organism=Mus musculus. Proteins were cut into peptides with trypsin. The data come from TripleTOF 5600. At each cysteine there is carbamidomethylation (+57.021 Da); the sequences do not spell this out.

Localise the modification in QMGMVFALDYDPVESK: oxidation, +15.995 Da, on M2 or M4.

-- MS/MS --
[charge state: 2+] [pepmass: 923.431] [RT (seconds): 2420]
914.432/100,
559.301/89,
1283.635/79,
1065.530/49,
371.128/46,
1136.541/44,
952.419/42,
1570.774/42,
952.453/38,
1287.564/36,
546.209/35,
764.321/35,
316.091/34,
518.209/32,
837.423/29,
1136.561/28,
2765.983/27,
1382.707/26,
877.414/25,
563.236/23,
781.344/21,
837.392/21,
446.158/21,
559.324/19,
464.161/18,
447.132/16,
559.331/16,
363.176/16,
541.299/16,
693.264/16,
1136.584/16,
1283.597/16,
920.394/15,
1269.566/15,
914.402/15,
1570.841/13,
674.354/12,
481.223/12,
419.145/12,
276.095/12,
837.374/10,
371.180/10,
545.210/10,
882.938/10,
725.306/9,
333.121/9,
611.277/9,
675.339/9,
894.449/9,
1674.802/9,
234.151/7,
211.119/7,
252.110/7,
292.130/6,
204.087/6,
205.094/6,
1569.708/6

Placement on M2 fits b3 at 333.121 and y14 at 1570.774; placement on M4 does not. The modification sits at M2, so the peptide is QM[Oxidation]GMVFALDYDPVESK.

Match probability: 0.95
Fragment annotation:
- 559.301: y5
- 837.392: y7
- 952.419: y8
- 1065.530: y9
- 1136.541: y10
- 1283.597: y11
- 1382.707: y12
- 1570.774: y14
- 333.121: b3
- 464.161: b4
- 563.236: b5
- 781.344: b7
- 1287.564: b11
- 541.299: y5-H2O
- 316.091: b3-NH3
- 446.158: b4-H2O
- 447.132: b4-NH3
- 546.209: b5-NH3
- 693.264: b6-NH3
- 764.321: b7-NH3
- 914.432: p-H2O^2+